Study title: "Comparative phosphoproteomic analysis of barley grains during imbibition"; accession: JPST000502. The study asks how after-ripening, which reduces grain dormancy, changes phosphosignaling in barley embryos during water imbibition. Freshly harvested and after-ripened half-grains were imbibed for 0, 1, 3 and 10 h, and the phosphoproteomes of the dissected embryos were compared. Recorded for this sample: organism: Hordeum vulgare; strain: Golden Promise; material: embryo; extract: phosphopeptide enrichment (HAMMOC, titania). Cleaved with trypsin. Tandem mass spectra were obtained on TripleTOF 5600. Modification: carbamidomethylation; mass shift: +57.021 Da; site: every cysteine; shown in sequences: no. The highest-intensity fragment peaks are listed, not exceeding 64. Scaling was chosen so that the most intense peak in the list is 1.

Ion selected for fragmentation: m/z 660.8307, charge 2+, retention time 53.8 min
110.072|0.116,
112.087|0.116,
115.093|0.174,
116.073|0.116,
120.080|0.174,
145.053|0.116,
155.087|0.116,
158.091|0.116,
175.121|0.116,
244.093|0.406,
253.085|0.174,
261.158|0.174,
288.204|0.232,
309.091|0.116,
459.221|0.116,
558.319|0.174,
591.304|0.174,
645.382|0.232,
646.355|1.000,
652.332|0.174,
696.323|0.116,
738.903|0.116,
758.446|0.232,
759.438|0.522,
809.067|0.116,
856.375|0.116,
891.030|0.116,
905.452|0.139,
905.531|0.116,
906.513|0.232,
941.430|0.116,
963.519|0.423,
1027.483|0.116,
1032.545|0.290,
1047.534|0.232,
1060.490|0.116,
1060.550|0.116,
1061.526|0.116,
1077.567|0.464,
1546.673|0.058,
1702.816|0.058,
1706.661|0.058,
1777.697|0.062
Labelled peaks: 175.12 = y1 +R; 288.20 = y2 +L; 646.36 = y6; 759.44 = y7 +I; 906.51 = y8 +F; 963.52 = y9 +G; 1077.57 = y10 +N; 244.09 = b2 +DQ; 158.09 = y1-NH3; 1060.55 = y10-NH3; 261.16 = FI internal; 112.09 = imm(R-NH3); 120.08 = imm(F)
First choice: DQNGFISAAELR
Match probability: 99%
Not ruled out: none
Precursor mass error: -0.1 ppm; Bonds covered: 7 of 11; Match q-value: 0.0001; Neutral mass: 1319.647 Da